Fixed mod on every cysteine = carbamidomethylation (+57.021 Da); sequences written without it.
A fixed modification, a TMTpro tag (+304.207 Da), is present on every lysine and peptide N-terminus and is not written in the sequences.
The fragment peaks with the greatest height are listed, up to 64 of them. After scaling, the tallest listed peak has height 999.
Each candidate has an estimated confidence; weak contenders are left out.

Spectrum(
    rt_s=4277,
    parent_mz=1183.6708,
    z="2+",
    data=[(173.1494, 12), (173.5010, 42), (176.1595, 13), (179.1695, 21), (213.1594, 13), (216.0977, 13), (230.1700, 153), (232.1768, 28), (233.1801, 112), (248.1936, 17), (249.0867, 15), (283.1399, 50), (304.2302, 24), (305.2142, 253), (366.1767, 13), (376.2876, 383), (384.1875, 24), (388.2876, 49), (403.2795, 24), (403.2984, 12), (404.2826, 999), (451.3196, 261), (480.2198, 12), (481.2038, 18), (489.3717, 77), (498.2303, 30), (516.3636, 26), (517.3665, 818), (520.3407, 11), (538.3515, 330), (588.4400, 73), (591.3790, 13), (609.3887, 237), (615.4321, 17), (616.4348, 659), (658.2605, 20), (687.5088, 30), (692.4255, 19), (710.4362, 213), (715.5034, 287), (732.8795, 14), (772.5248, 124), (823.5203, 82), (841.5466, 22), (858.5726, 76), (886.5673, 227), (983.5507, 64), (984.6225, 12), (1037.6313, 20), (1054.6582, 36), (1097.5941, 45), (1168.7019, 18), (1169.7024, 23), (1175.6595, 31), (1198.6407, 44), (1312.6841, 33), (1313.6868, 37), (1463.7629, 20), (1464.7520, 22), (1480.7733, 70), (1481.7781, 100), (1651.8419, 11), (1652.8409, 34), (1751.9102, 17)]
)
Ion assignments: {"internal-IV": 213.1594, "internal-NT": 216.0977, "internal-NPA": 283.1399, "cleaved tag": 305.2142, "a1": 376.2876, "internal-PANT": 384.1875, "b1": 404.2826, "y1": 451.3196, "a2": 489.3717, "internal-PANTN": 498.2303, "b2": 517.3665, "y2-H2O": 520.3407, "y2": 538.3515, "a3": 588.4400, "y3-H2O": 591.3790, "y3": 609.3887, "b3": 616.4348, "internal-PANTNC": 658.2605, "a4": 687.5088, "y4-H2O": 692.4255, "y4": 710.4362, "b4": 715.5034, "b5": 772.5248, "y5": 823.5203, "a6": 858.5726, "b6": 886.5673, "y6": 983.5507, "b8-NH3": 1037.6313, "b8": 1054.6582, "y7": 1097.5941, "b9": 1168.7019, "b9 13C": 1169.7024, "y8": 1198.6407, "y9": 1312.6841, "y9 13C": 1313.6868, "y11": 1480.7733, "y11 13C": 1481.7781, "y13": 1651.8419}
Call: VIVVGNPANTNCLTASK
Chance of being right: 99%
Also possible: -
PTMs: only the fixed ones
Elemental formula: C90[13C]14H178N24[15N]4O31S
Mass error: -0.6 ppm
Intensity explained: 88%
Backbone bonds with an ion: 15 of 16
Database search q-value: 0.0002
Species: Rattus norvegicus
Order not fixed by the main ion series: P7-A8

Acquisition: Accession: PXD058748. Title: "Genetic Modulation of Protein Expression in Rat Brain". This one is from Rattus norvegicus. Conditions of this sample: material: whole brain. The peptides result from digestion with trypsin. The mass spectrometer used was Orbitrap Fusion, with HCD as the fragmentation method.